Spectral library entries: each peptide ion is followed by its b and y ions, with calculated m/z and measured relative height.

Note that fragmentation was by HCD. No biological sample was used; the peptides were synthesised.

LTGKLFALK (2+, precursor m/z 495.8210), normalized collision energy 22
• peak 147.1128 / 32 = y1
• peak 215.1390 / 46 = b2
• peak 260.1969 / 8 = y2
• peak 331.2340 / 5 = y3
• peak 360.2444 / 1 = y6(2+)
• peak 366.2262 / 1 = b7(2+)
• peak 388.7551 / 41 = y7(2+)
• peak 400.2554 / 5 = b4
• peak 422.7682 / 1 = b8(2+)
• peak 439.2789 / 100 = y8(2+)
• peak 478.3024 / 35 = y4
• peak 513.3395 / 6 = b5
• peak 591.3865 / 20 = y5
• peak 660.4079 / 4 = b6
• peak 719.4814 / 4 = y6
• peak 731.4450 / 15 = b7
• peak 776.5029 / 90 = y7
• peak 844.5291 / 31 = b8
• peak 877.5505 / 23 = y8

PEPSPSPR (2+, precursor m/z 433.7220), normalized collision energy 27
• peak 175.1190 / 1 = y1
• peak 227.1026 / 37 = b2
• peak 228.6319 / 3 = y4(2+)
• peak 272.1717 / 2 = y2
• peak 320.6743 / 27 = y6(2+)
• peak 456.2565 / 14 = y4
• peak 543.2885 / 6 = y5
• peak 640.3413 / 100 = y6
• peak 769.3839 / 4 = y7

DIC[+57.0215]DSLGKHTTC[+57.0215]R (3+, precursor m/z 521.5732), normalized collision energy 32
• peak 175.1190 / 3 = y1
• peak 229.1183 / 9 = b2
• peak 335.1496 / 1 = y2
• peak 337.6556 / 5 = y5(2+)
• peak 401.7031 / 1 = y6(2+)
• peak 430.2138 / 6 = y7(2+)
• peak 436.1973 / 5 = y3
• peak 486.7558 / 5 = y8(2+)
• peak 530.2719 / 22 = y9(2+)
• peak 537.2449 / 14 = y4
• peak 587.7853 / 26 = y10(2+)
• peak 667.8006 / 100 = y11(2+)
• peak 674.3039 / 25 = y5
• peak 802.3988 / 3 = y6
• peak 859.4203 / 13 = y7
• peak 1059.5364 / 3 = y9

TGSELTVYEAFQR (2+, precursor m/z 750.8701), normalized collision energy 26
• peak 159.0764 / 6 = b2
• peak 175.1190 / 5 = y1
• peak 246.1084 / 8 = b3
• peak 303.1775 / 5 = y2
• peak 375.1510 / 20 = b4
• peak 450.2459 / 11 = y3
• peak 488.2351 / 16 = b5
• peak 521.2831 / 17 = y4
• peak 589.2828 / 10 = b6
• peak 650.3256 / 25 = y5
• peak 688.3512 / 7 = b7
• peak 813.3890 / 100 = y6
• peak 851.4146 / 2 = b8
• peak 912.4574 / 53 = y7
• peak 980.4571 / 2 = b9
• peak 1013.5051 / 97 = y8
• peak 1051.4943 / 1 = b10
• peak 1126.5891 / 28 = y9
• peak 1255.6317 / 5 = y10
• peak 1342.6637 / 2 = y11

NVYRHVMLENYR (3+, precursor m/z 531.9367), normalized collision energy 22
• peak 175.1190 / 3 = y1
• peak 214.1186 / 15 = b2
• peak 335.6746 / 16 = b5(2+)
• peak 347.6796 / 2 = y5(2+)
• peak 385.2088 / 49 = b6(2+)
• peak 413.1998 / 3 = y6(2+)
• peak 450.7291 / 31 = b7(2+)
• peak 452.2252 / 7 = y3
• peak 462.7340 / 7 = y7(2+)
• peak 507.2711 / 14 = b8(2+)
• peak 533.2831 / 2 = b4
• peak 571.7924 / 6 = b9(2+)
• peak 581.2678 / 18 = y4
• peak 609.3140 / 6 = y9(2+)
• peak 628.8138 / 2 = b10(2+)
• peak 670.3420 / 28 = b5
• peak 690.8457 / 100 = y10(2+)
• peak 694.3519 / 36 = y5
• peak 710.3455 / 2 = b11(2+)
• peak 740.3799 / 3 = y11(2+)
• peak 769.4104 / 5 = b6
• peak 825.3923 / 33 = y6
• peak 924.4608 / 2 = y7

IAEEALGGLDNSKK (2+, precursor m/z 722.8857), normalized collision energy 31
• peak 147.1128 / 7 = y1
• peak 185.1284 / 26 = b2
• peak 275.2078 / 4 = y2
• peak 314.1711 / 19 = b3
• peak 362.2398 / 5 = y3
• peak 443.2137 / 12 = b4
• peak 466.2640 / 3 = y9(2+)
• peak 476.2827 / 12 = y4
• peak 501.7826 / 4 = y10(2+)
• peak 514.2507 / 23 = b5
• peak 566.3038 / 6 = y11(2+)
• peak 591.3097 / 9 = y5
• peak 627.3348 / 4 = b6
• peak 630.8251 / 15 = y12(2+)
• peak 666.3437 / 18 = y13(2+)
• peak 704.3937 / 5 = y6
• peak 741.3777 / 2 = b8
• peak 761.4152 / 22 = y7
• peak 818.4366 / 100 = y8
• peak 931.5208 / 50 = y9
• peak 1002.5579 / 36 = y10
• peak 1131.6005 / 19 = y11
• peak 1260.6431 / 14 = y12
• peak 1331.6802 / 6 = y13